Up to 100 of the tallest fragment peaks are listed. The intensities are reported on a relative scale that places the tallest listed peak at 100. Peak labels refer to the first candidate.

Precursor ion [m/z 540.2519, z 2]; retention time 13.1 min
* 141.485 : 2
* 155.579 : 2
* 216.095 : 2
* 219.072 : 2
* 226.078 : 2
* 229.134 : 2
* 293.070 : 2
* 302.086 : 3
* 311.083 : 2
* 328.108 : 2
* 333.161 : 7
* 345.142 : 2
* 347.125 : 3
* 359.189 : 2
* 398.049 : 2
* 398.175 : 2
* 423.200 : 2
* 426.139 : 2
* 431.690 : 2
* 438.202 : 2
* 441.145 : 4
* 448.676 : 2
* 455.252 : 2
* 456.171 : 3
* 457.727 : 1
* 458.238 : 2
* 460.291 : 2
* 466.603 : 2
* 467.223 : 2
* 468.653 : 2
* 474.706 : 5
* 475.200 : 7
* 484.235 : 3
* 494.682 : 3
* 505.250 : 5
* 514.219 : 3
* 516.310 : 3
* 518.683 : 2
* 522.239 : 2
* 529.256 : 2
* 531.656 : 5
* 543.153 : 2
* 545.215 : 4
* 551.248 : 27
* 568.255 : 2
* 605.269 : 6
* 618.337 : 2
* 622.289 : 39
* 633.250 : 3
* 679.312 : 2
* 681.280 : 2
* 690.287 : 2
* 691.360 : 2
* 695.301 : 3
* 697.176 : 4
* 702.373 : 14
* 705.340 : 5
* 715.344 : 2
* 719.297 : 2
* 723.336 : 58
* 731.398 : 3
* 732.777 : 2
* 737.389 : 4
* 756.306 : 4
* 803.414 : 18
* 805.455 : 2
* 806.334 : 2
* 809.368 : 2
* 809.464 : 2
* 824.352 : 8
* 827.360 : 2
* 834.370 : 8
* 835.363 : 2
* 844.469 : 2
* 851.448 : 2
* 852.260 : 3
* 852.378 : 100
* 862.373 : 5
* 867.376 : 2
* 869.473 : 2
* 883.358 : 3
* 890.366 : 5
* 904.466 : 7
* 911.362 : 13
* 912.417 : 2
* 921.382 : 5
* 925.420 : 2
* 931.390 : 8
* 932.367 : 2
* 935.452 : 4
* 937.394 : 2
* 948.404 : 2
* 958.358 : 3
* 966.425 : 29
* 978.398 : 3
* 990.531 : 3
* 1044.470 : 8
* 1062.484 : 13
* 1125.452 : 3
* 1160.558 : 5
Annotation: y8-H2O++ 474.706 | y8-NH3++ 475.200 | b5+ 529.256 | y4+ 551.248 | y5-NH3+ 605.269 | y5+ 622.289 | y6+ 723.336 | y7-H2O+ 834.370 | y7+ 852.378 | y8-H2O+ 948.404 | y8+ 966.425
Candidate sequences:
  LNETANFDR: 98%
Elemental formula: C45H70N14O17
Intensity explained: 49%
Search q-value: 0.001
Species: Periconia digitata
Neutral mass: 1078.489 Da
Order not fixed by the main ion series: N6-R9

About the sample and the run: The material is from Periconia digitata. The sample: strain: Y3 (CNCM I-4278); material: mycelium. The digestion used trypsin. What were the spectra measured on? timsTOF Pro.